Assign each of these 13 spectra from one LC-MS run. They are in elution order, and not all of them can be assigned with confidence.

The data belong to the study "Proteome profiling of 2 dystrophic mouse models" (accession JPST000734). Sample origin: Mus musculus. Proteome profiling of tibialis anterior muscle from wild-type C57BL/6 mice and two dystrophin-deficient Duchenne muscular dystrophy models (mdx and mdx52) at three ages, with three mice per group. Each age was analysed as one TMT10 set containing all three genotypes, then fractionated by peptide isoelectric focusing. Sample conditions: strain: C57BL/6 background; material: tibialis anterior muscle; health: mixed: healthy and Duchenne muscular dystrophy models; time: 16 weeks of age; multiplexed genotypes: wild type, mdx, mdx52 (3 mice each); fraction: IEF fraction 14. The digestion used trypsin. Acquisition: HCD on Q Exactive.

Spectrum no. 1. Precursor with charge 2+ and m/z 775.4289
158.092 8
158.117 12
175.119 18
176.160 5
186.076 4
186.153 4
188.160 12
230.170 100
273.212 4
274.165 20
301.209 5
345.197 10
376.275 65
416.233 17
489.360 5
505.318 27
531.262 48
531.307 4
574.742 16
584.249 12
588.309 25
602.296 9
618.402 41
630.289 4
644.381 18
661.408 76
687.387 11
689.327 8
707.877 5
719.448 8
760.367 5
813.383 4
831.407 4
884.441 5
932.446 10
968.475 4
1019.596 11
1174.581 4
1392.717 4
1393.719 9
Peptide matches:
1. (tmt)-ADDASAATIEK(tmt)	99%
Molecular formula: C60[13C]8H114N14[15N]2O24 | Calculated monoisotopic mass: 1548.8401 Da | Bond coverage: 10 of 10 | Organism: Mus musculus | Observed mass: 1548.843 Da
Fragment annotation: y1 at 376.275 | y2 at 505.318 | y3 at 618.402 | y4 at 719.448 | y8 at 1019.596 | b1 at 301.209 | b2 at 416.233 | b3 at 531.262 | b4 at 602.296 | b5 at 689.327 | b6 at 760.367 | b7 at 831.407 | b8 at 932.446 | b10 at 1174.581 | b7-H2O at 813.383 | a1 at 273.212 | cleaved tag at 230.170

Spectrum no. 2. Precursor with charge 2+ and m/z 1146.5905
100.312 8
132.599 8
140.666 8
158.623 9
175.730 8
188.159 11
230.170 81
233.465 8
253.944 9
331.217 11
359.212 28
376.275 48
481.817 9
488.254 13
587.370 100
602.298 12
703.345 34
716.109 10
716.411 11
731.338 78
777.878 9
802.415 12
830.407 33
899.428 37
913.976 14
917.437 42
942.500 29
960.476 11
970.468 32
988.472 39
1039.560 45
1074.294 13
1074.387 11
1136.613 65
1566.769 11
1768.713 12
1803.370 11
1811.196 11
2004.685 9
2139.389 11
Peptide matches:
1. (tmt)-EENEVSAPAPPPEEPNK(tmt)	99%
Molecular formula: C94[13C]8H160N22[15N]2O35 | Calculated monoisotopic mass: 2291.1687 Da | Bond coverage: 13 of 16 | Organism: Mus musculus | Observed mass: 2291.166 Da
Fragment annotation: y1 at 376.275 | y3 at 587.370 | y4 at 716.411 | y6 at 942.500 | y7 at 1039.560 | y8 at 1136.613 | b1 at 359.212 | b2 at 488.254 | b3 at 602.298 | b4 at 731.338 | b5 at 830.407 | b6 at 917.437 | b7 at 988.472 | b6-H2O at 899.428 | b7-H2O at 970.468 | a1 at 331.217 | a4 at 703.345 | a5 at 802.415 | a7 at 960.476 | cleaved tag at 230.170

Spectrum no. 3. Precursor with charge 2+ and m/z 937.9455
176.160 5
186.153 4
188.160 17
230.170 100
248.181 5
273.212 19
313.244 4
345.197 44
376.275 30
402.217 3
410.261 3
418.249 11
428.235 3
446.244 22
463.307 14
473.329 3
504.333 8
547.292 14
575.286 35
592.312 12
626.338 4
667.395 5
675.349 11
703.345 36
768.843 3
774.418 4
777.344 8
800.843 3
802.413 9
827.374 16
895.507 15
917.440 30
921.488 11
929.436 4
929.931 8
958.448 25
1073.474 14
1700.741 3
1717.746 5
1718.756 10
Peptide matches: unknown
Observed mass: 1873.876 Da

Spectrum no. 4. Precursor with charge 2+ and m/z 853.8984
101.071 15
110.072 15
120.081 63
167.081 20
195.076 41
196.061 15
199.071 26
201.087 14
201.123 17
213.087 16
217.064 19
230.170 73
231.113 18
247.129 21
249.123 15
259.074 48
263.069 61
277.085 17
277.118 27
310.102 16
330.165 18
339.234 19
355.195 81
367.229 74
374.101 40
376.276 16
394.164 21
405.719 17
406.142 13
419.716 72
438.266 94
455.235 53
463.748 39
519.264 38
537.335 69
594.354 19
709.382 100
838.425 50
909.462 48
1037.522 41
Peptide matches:
1. (tmt)-HAVGDEAQFEM(ox)DI	99%
Molecular formula: C70[13C]4H112N17[15N]O26S | Calculated monoisotopic mass: 1705.7820 Da | Bond coverage: 10 of 12 | Organism: Mus musculus | Observed mass: 1705.782 Da
Fragment annotation: y2 at 247.129 | y3 at 394.164 | b1 at 367.229 | b2 at 438.266 | b3 at 537.335 | b4 at 594.354 | b5 at 709.382 | b6 at 838.425 | b6++ at 419.716 | b7 at 909.462 | b7++ at 455.235 | b8 at 1037.522 | b8++ at 519.264 | y3-CH4SO at 330.165 | a1 at 339.234 | internal EA at 201.087 | internal FE-CO at 249.123 | internal EM(ox)-H2O at 259.074 | internal M(ox)D at 263.069 | internal EM(ox) at 277.085 | internal FE at 277.118 | Q immonium at 101.071 | H immonium at 110.072 | F immonium at 120.081 | cleaved tag at 230.170

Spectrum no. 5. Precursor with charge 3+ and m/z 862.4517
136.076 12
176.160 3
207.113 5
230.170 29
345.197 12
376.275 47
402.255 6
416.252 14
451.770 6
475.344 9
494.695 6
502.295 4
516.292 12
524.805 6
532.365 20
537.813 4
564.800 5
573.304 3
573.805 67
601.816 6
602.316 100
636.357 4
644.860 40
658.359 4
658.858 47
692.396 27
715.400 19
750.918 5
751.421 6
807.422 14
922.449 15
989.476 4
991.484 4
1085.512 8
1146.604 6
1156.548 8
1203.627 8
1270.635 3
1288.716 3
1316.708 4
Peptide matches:
1. (tmt)-DK(tmt)EAEDGIIAYDDC(cam)GVK(tmt)	99%
Molecular formula: C103[13C]12H184N23[15N]3O38S | Calculated monoisotopic mass: 2584.3299 Da | Bond coverage: 15 of 16 | Organism: Mus musculus | Observed mass: 2584.333 Da
Fragment annotation: y1 at 376.275 | y2 at 475.344 | y3 at 532.365 | y4 at 692.396 | y5 at 807.422 | y6 at 922.449 | y7 at 1085.512 | y8 at 1156.548 | b1 at 345.197 | b3++ at 416.252 | b4++ at 451.770 | b5++ at 516.292 | b6 at 1146.604 | b6++ at 573.805 | b7 at 1203.627 | b7++ at 602.316 | b8 at 1316.708 | b8++ at 658.858 | b9++ at 715.400 | b10++ at 750.918 | b6-H2O++ at 564.800 | a8 at 1288.716 | Y immonium at 136.076 | cleaved tag at 230.170 | b10++ iso1 at 751.421

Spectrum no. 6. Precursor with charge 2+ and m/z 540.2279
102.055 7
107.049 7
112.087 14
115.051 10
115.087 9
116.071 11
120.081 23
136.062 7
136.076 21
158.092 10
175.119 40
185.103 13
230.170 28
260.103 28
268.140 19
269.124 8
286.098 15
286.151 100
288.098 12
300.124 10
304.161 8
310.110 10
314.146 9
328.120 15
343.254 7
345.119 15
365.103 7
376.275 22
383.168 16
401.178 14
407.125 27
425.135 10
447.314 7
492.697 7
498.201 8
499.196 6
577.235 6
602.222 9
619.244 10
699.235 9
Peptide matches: unknown
Observed mass: 1078.441 Da

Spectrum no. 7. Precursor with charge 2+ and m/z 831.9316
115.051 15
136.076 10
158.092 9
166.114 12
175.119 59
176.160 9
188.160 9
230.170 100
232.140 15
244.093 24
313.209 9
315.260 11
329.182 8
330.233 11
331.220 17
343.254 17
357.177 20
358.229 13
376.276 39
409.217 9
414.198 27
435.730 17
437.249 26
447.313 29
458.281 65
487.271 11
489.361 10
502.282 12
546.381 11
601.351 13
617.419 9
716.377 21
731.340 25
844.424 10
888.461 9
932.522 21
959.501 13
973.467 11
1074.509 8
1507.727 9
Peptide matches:
1. (tmt)-QEEDLETMAVLR	99%
Molecular formula: C67[13C]4H120N17[15N]O25S | Calculated monoisotopic mass: 1661.8497 Da | Bond coverage: 7 of 11 | Organism: Mus musculus | Observed mass: 1661.849 Da
Fragment annotation: y1 at 175.119 | y8 at 932.522 | b1 at 358.229 | b2 at 487.271 | b4 at 731.340 | b5 at 844.424 | b6 at 973.467 | b7 at 1074.509 | y1-NH3 at 158.092 | a1 at 330.233 | cleaved tag at 230.170

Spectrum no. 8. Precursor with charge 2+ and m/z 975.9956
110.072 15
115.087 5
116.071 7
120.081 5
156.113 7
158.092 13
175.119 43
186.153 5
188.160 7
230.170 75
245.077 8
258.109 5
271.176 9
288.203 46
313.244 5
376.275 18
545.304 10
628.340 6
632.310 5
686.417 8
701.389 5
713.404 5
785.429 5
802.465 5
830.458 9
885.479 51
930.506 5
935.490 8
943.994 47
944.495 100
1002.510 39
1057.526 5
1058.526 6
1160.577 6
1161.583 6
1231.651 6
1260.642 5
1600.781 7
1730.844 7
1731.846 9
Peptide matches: unassigned
Observed mass: 1949.977 Da

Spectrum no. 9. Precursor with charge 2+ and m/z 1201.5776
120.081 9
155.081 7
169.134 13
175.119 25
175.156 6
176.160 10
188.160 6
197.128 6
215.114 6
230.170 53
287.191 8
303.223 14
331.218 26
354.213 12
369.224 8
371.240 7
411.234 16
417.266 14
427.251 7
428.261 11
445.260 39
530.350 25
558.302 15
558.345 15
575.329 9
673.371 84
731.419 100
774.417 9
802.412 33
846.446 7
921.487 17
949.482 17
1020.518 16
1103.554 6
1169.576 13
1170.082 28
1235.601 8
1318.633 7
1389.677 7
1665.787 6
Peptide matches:
1. (tmt)-TNLDEFAM(ox)GSGSTDGVFGPVR	99%
Molecular formula: C100[13C]4H161N26[15N]O36S | Calculated monoisotopic mass: 2401.1423 Da | Bond coverage: 14 of 20 | Organism: Mus musculus | Observed mass: 2401.141 Da
Fragment annotation: y1 at 175.119 | y3 at 371.240 | y4 at 428.261 | y5 at 575.329 | y7 at 731.419 | y8 at 846.446 | y13 at 1235.601 | b1 at 331.218 | b2 at 445.260 | b3 at 558.345 | b4 at 673.371 | b5 at 802.412 | b6 at 949.482 | b7 at 1020.518 | y3-NH3 at 354.213 | y4-NH3 at 411.234 | y5-NH3 at 558.302 | y14-CH4SO at 1318.633 | y15-CH4SO at 1389.677 | y17-CH4SO at 1665.787 | b2-H2O at 427.251 | b8-CH4SO at 1103.554 | a1 at 303.223 | a2 at 417.266 | a3 at 530.350 | a5 at 774.417 | a6 at 921.487 | precursor-CH4SO++ at 1169.576 | internal GP at 155.081 | internal PV-CO at 169.134 | internal PV at 197.128 | F immonium at 120.081 | cleaved tag at 230.170 | precursor-CH4SO++ iso1 at 1170.082

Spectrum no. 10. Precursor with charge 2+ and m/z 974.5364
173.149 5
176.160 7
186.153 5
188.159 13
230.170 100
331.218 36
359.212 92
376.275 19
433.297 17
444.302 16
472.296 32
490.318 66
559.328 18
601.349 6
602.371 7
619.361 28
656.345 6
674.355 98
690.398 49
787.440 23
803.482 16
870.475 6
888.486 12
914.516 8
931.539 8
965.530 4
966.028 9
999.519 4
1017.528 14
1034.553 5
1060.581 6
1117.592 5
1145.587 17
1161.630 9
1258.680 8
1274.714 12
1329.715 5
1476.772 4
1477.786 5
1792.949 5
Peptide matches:
1. (tmt)-EIAFQLHEDLM(ox)K(tmt)	45%
2. (tmt)-EIAFLQHEDLM(ox)K(tmt)	25%
3. (tmt)-EIFAQLHEDLM(ox)K(tmt)	10%
4. (tmt)-EIAFQLEHDLM(ox)K(tmt)	5%
Observed mass: 1947.058 Da
Fragment annotation for the first candidate: y1 at 376.275 | y6 at 1017.528 | y8 at 1258.680 | y10 at 1476.772 | b1 at 359.212 | b2 at 472.296 | b4 at 690.398 | b6 at 931.539 | y3-NH3 at 619.361 | y6-H2O at 999.519 | b6-NH3 at 914.516 | a1 at 331.218 | a2 at 444.302 | precursor-H2O++ at 965.530 | precursor-NH3++ at 966.028 | cleaved tag at 230.170 | y10 iso1 at 1477.786

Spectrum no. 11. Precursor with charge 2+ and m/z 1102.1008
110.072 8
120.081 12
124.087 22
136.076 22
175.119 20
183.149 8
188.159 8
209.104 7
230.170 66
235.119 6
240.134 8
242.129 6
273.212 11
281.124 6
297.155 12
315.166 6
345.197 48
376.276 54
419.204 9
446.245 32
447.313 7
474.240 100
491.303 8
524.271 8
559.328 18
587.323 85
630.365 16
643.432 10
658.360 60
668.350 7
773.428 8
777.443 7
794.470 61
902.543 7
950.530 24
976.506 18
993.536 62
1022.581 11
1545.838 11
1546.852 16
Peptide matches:
1. (tmt)-DELAPPTLDLDFRDK(tmt)	99%
Molecular formula: C93[13C]8H161N21[15N]2O31 | Calculated monoisotopic mass: 2202.1938 Da | Bond coverage: 8 of 14 | Organism: Mus musculus | Observed mass: 2202.187 Da
Fragment annotation: y1 at 376.276 | y2 at 491.303 | y4 at 794.470 | y6 at 1022.581 | y11 at 1545.838 | y11++ at 773.428 | b1 at 345.197 | b2 at 474.240 | b3 at 587.323 | b4 at 658.360 | y4-NH3 at 777.443 | a2 at 446.245 | a3 at 559.328 | a4 at 630.365 | internal DFR at 419.204 | internal PPTLD at 524.271 | F immonium at 120.081 | cleaved tag at 230.170 | y11 iso1 at 1546.852

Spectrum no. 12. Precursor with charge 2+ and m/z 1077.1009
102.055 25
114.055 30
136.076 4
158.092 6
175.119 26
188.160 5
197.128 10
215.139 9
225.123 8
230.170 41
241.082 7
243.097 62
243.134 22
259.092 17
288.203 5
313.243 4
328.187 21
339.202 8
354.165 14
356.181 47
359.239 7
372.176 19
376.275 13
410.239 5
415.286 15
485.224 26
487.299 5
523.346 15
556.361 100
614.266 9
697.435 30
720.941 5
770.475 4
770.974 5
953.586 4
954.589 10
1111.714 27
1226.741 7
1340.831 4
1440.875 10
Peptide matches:
1. (ac)-AELEEVTLDGK(tmt)PLQALR	99%
Molecular formula: C92[13C]4H162N23[15N]O31 | Calculated monoisotopic mass: 2152.1942 Da | Bond coverage: 13 of 16 | Organism: Mus musculus | Observed mass: 2152.187 Da
Fragment annotation: y1 at 175.119 | y2 at 288.203 | y3 at 359.239 | y4 at 487.299 | y6 at 697.435 | y8 at 1111.714 | y8++ at 556.361 | y9 at 1226.741 | y11 at 1440.875 | y11++ at 720.941 | y12++ at 770.475 | b1 at 114.055 | b2 at 243.097 | b3 at 356.181 | b4 at 485.224 | b5 at 614.266 | y1-NH3 at 158.092 | a3 at 328.187 | internal TL-H2O at 197.128 | internal TL at 215.139 | internal EL-H2O at 225.123 | internal EE-H2O at 241.082 | internal EL at 243.134 | internal EE at 259.092 | internal PLQ at 339.202 | internal ELE-H2O at 354.165 | internal ELE at 372.176 | internal PLQA at 410.239 | internal GK(tmt) at 415.286 | E immonium at 102.055 | cleaved tag at 230.170 | y12++ iso1 at 770.974

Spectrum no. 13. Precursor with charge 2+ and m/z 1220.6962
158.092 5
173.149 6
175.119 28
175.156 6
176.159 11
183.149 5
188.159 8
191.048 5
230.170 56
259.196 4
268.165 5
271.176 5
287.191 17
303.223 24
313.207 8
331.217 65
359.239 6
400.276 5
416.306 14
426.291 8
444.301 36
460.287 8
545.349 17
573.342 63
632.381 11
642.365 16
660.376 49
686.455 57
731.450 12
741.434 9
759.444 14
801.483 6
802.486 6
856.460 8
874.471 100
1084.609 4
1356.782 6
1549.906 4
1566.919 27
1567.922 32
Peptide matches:
1. (tmt)-TLESVDPLGGLNTIDILTAIR	99%
Molecular formula: C105[13C]4H187N26[15N]O35 | Calculated monoisotopic mass: 2439.3787 Da | Bond coverage: 12 of 20 | Organism: Mus musculus | Observed mass: 2439.378 Da
Fragment annotation: y1 at 175.119 | y3 at 359.239 | y4 at 460.287 | y6 at 686.455 | y7 at 801.483 | y13 at 1356.782 | y15 at 1566.919 | b1 at 331.217 | b2 at 444.301 | b3 at 573.342 | b4 at 660.376 | b5 at 759.444 | b6 at 874.471 | b8 at 1084.609 | y1-NH3 at 158.092 | y2-NH3 at 271.176 | y15-NH3 at 1549.906 | b2-H2O at 426.291 | b4-H2O at 642.365 | b5-H2O at 741.434 | b6-H2O at 856.460 | a1 at 303.223 | a2 at 416.306 | a3 at 545.349 | a4 at 632.381 | a5 at 731.450 | internal PLG at 268.165 | cleaved tag at 230.170 | y15 iso1 at 1567.922